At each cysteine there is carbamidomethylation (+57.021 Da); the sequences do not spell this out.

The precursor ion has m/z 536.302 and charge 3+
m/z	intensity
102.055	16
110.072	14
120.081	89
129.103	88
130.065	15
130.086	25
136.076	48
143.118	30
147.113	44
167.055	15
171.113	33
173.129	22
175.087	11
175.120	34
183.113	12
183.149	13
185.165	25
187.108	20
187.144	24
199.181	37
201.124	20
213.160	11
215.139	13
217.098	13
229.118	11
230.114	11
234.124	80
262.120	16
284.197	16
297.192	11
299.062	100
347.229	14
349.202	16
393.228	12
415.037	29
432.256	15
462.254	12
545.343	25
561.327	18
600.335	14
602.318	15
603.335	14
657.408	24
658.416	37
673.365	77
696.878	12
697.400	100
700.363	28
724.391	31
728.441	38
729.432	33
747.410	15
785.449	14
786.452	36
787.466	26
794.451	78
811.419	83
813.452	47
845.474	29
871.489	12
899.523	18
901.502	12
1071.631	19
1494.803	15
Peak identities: y1 +R 175.120 | y5 600.335 | y6 +P 697.400 | y6^2+ 349.202 | y7 +P 794.451 | y12^2+ 696.878 | y13^2+ +T 747.410 | b2 +LT 215.139 | b6 700.363 | b7 +L 813.452 | a2 187.144 | a7 785.449
Candidate sequences:
1. LTDDRVLPPLTNPR, probability 99%
Mods: none
Chemical formula: C70H119N21O22
Explained intensity: 21%
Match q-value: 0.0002
Protein: Pumillio RNA binding protein, putative (Tb10.26.0140, Q389G5)
Protein positions: 129-142
Taxon: Trypanosoma brucei
Neutral mass: 1605.884 Da
Order not fixed by the main ion series: D3-V6, L10-P13

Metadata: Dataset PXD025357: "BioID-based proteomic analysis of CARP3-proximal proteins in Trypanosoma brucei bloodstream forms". Origin (species): Trypanosoma brucei. Recorded for this sample: material: cells; time: bloodstream form. Cleavage enzyme: trypsin. Instrument used: Q Exactive. Where isotope peaks gave a fragment's charge, it was converted to its singly charged m/z.